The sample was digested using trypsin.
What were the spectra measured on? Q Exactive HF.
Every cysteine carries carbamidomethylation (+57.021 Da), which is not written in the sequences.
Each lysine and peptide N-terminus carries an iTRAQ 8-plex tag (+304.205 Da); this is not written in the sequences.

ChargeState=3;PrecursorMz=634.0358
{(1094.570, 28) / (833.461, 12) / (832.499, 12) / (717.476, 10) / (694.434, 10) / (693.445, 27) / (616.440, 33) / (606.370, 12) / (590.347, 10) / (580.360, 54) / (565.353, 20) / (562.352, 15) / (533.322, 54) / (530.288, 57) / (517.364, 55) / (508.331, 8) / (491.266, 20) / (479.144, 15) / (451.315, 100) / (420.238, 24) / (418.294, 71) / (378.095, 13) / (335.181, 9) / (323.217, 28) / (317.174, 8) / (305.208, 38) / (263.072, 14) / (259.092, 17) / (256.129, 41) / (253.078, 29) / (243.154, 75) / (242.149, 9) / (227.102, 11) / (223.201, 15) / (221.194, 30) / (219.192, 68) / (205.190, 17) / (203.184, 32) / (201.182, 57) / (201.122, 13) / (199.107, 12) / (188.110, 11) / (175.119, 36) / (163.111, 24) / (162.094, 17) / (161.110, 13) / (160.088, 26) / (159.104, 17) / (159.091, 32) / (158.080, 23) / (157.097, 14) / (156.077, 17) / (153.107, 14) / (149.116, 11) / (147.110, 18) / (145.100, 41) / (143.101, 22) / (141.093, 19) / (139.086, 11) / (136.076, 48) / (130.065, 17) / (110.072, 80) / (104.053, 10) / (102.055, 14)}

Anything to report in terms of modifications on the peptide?
Yes, report oxidation on M6.

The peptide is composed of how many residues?
It has 11 residues.

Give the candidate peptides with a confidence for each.
#1 LVVTDM(ox)DLIEK	0.99

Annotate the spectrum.
ion	m/z
y1	451.315
b1	418.294
b2	517.364
y2	580.360
b3	616.440
b7	1094.570
y3	693.445
int TDM(ox)D	479.144
y2-H2O	562.352
imm. E	102.055
int DM(ox)D	378.095
b5	832.499
imm. M	104.053
b4	717.476

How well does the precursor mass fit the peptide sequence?
Error +0.4 ppm vs. calculated m/z 634.0356.

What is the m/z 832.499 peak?
m/z 832.499, ion b5, the first 5 residues (LVVTD), charge 1+.

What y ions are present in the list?
y1, y2 and y3.